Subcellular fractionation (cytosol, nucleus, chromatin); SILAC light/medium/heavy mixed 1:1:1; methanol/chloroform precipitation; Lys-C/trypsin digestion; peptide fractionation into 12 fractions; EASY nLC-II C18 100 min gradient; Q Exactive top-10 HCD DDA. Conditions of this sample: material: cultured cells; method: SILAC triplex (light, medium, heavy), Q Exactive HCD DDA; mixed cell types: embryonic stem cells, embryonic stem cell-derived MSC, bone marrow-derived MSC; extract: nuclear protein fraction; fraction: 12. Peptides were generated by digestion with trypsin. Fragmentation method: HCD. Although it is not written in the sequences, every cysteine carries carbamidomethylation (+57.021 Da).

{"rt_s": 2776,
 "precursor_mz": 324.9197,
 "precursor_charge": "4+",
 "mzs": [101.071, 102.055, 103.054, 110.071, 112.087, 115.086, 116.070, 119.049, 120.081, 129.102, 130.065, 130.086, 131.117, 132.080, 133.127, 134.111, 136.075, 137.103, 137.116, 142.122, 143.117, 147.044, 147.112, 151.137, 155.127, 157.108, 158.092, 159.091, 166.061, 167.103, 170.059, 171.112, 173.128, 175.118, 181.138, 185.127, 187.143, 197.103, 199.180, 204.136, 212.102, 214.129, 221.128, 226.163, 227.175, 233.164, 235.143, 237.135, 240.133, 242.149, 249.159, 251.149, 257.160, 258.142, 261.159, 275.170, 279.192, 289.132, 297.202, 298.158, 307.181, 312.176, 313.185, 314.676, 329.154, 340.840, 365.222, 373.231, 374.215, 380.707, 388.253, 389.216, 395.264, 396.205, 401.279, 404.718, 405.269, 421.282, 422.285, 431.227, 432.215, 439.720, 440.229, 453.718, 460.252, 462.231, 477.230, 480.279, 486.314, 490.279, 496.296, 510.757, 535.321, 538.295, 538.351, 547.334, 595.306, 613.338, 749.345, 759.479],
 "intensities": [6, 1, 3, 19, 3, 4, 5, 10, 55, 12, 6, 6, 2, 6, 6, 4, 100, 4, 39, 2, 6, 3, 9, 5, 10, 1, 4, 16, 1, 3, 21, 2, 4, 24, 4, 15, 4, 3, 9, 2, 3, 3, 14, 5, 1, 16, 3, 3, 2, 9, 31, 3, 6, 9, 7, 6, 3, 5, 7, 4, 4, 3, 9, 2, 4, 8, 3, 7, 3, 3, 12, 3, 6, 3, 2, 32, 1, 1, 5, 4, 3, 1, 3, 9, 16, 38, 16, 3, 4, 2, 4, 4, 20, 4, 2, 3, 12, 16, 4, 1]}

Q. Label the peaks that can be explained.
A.
mz,ion
175.118,y1 +R
312.176,y2 +H
595.306,y4 +PW
298.158,y4++
404.718,y6++ +GR
462.231,y7++ +N[Deamidated]
510.757,y8++ +P
340.840,y8+++
157.108,y1-H2O
158.092,y1-NH3
396.205,y6-NH3++
453.718,y7-NH3++
249.159,a2
329.154,internal N[Deamidated]GR
110.071,imm H
112.087,imm R-NH3
136.075,imm Y
159.091,imm W

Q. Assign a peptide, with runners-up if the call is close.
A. YIPN[Deamidated]GRPWHR
Certainty: 0.99

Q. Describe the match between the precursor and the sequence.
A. Error in ppm: -2.0 (calculated m/z 324.9204).